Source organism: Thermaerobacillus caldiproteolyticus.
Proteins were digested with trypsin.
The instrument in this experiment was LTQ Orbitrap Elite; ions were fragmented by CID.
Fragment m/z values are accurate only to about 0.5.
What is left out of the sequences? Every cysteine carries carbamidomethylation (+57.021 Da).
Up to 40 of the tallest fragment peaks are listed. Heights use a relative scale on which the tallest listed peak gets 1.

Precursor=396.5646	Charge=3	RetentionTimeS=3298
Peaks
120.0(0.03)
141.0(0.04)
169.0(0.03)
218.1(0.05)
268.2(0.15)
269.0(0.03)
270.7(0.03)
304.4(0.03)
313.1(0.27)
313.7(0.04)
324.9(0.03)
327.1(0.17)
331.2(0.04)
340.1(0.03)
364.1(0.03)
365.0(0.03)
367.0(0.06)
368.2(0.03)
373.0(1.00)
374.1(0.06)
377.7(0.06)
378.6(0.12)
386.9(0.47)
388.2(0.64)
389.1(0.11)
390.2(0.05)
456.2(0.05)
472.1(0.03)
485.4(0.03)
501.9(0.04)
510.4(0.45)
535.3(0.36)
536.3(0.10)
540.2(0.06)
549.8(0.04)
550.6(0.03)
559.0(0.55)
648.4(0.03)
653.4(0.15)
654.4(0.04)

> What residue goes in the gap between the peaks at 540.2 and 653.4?
Subtraction gives 113.2, which matches the residue mass of leucine or isoleucine (L/I) (113.1).

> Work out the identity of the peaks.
{"y2 +AK": 218.1, "y3 +I": 331.2, "y4 +G": 388.2, "y5 +F": 535.3, "y5^2": 268.2, "y6 +L": 648.4, "y6^2": 324.9, "y9^2 +NKE": 510.4, "y10^2 +P": 559.0, "y10^3": 373.0, "b2 +AP": 169.0, "b5 +NKE": 540.2, "b5^2": 270.7, "b6 +L": 653.4, "b6^2": 327.1, "y3-H2O": 313.1, "a2": 141.0, "imm(F)": 120.0, "y5 isotope": 536.3, "b6 isotope": 654.4}

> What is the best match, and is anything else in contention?
APNKELFGIAK
Assignment confidence: 99%
Competing matches: n/a

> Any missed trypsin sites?
The chain stayed uncut after K4, which makes 1.